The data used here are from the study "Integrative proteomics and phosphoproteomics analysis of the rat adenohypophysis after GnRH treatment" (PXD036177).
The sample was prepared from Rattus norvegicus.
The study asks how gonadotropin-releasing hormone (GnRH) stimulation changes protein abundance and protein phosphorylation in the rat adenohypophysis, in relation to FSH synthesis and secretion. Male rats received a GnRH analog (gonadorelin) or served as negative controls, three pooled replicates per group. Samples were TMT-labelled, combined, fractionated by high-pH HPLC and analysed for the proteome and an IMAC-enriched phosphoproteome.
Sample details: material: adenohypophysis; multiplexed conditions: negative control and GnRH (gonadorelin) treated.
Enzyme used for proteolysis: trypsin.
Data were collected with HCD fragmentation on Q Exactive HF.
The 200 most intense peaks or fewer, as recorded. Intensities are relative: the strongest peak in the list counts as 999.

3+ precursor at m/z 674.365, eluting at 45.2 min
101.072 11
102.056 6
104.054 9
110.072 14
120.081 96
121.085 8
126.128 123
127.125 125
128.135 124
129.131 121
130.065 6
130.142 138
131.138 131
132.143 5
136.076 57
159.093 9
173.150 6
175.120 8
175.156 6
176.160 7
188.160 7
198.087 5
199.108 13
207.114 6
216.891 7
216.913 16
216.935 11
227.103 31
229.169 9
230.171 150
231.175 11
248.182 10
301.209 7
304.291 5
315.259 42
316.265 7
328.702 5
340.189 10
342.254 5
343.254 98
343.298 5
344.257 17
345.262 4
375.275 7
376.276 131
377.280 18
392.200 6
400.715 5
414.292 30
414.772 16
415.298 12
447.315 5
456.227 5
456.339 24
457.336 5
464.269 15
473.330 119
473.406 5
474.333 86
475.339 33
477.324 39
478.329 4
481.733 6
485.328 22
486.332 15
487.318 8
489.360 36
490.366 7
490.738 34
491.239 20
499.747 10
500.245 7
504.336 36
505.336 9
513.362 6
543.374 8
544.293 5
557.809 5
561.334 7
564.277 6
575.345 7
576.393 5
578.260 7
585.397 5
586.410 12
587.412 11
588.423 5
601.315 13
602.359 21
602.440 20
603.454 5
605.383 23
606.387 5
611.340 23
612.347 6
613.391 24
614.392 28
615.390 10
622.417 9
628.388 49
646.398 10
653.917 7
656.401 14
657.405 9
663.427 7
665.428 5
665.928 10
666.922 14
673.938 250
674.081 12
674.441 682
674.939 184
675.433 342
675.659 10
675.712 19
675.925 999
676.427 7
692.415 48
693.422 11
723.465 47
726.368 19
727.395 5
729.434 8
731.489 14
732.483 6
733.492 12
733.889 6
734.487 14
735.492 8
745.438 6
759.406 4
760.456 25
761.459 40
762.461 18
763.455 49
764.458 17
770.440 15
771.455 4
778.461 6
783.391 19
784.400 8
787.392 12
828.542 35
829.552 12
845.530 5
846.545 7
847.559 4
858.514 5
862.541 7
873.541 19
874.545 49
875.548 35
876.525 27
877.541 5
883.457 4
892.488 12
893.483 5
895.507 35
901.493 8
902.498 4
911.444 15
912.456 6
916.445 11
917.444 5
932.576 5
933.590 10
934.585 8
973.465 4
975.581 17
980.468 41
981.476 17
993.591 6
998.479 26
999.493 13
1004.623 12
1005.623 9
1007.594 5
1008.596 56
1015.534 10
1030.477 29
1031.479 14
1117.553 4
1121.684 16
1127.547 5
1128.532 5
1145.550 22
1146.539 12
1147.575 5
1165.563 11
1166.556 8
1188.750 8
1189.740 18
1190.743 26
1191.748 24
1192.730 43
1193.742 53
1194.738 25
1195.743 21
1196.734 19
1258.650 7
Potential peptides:
1) [+229.1629]-GQEGWEGGYPEIIK[+229.1629], 0.99
PTMs: a TMT 6/10/11-plex tag on the N-terminus and a TMT 6/10/11-plex tag on K14; Molecular formula: C87[13C]8H143N19[15N]2O27; Calculated monoisotopic mass: 2020.0671 Da; Bonds covered: 11 of 13; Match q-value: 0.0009
Fragment annotation:
101.072  imm(Q)
102.056  imm(E)
126.128  reporter
127.125  reporter
128.135  reporter
129.131  reporter
130.142  reporter
131.138  reporter
132.143  reporter isotope
136.076  imm(Y)
159.093  imm(W)
230.171  cleaved tag
231.175  cleaved tag isotope
376.276  y1
377.280  y1 isotope
414.772  y5++
489.360  y2
490.366  y2 isotope
544.293  b3
601.315  b4
602.440  y3
731.489  y4
787.392  b5
828.542  y5
829.552  y5 isotope
916.445  b6
917.444  b6 isotope
973.465  b7
1030.477  b8
1031.479  b8 isotope